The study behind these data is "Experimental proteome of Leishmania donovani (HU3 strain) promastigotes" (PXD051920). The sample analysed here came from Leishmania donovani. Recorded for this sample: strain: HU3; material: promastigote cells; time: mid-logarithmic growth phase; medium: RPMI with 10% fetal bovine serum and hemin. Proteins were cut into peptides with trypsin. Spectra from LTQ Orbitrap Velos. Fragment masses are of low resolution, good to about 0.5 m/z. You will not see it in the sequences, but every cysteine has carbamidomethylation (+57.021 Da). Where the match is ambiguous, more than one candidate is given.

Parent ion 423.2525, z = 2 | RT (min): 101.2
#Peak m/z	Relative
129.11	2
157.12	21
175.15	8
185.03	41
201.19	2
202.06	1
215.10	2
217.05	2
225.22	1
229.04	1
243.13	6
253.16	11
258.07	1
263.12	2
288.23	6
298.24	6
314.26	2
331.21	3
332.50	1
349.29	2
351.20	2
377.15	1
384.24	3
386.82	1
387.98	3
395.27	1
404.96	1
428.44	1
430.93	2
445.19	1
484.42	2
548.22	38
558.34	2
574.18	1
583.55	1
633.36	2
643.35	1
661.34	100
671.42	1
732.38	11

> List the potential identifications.
IAIEMIR (confidence 0.99)

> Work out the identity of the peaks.
a2 or y1-H2O (157.12), y1 (175.15), b2 (185.03), y2 (288.23), b3 (298.24), y5(2+) (331.21), y4 (548.22), b5 (558.34), y5 (661.34), y6 (732.38)

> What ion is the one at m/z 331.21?
The m/z 331.21 peak is y5(2+), meaning the last 5 residues (IEMIR), charge 2+.

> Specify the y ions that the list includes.
y1, y2, y4, y5 and y6.

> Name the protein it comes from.
Uncharacterized protein (LDBPK_081010, E9B9K1), residues 46 to 52; it is shared, with other genes numbering 1.

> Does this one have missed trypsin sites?
No.